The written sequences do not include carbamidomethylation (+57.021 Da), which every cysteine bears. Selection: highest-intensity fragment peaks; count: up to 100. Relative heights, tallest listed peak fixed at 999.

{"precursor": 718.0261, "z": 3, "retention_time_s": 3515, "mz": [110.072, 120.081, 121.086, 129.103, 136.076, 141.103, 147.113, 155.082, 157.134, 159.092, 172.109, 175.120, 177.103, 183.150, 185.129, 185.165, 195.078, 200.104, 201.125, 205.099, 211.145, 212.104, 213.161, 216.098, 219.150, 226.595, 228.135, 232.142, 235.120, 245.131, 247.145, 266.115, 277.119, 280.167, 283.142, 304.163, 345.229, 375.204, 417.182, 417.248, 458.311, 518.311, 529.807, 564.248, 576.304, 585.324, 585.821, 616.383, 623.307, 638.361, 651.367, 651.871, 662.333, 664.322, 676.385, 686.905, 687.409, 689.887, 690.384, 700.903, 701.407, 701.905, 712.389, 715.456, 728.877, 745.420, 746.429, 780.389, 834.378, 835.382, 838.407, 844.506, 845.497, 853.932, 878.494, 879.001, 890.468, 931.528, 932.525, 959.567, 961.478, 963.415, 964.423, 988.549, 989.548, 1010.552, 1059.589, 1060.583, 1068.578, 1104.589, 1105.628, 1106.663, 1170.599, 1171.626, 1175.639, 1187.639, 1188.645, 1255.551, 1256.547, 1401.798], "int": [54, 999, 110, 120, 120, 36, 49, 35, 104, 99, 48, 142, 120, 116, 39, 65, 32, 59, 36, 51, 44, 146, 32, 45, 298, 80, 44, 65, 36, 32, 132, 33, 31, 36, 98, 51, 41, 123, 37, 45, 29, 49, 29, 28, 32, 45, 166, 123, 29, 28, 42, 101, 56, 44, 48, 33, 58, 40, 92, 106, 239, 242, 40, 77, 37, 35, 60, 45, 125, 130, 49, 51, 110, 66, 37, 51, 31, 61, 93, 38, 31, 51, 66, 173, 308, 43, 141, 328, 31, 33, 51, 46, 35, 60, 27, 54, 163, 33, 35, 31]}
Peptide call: NPAYPGGPFFNPLGFGKDEK (likely, 75%)
Observed mass: 2151.056 Da
Fragment ions: {"120.081": "immonium F", "121.086": "immonium F+i", "129.103": "y1-H2O", "136.076": "immonium Y", "147.113": "y1", "195.078": "b2-NH3", "212.104": "b2", "266.115": "b3-NH3", "283.142": "b3", "576.304": "y5", "780.389": "y7", "853.932": "y16(2+)"}

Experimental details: Source species: Arabidopsis thaliana. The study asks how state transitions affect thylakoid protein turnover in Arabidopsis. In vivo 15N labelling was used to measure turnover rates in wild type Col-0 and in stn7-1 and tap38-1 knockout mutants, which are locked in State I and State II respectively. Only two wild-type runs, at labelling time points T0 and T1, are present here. Sample conditions: strain: Col-0; genotype: wild type; treatment: 15N metabolic labelling. The peptides result from digestion with trypsin. Peptides were fragmented with HCD and the spectra were recorded on Orbitrap Exploris 240.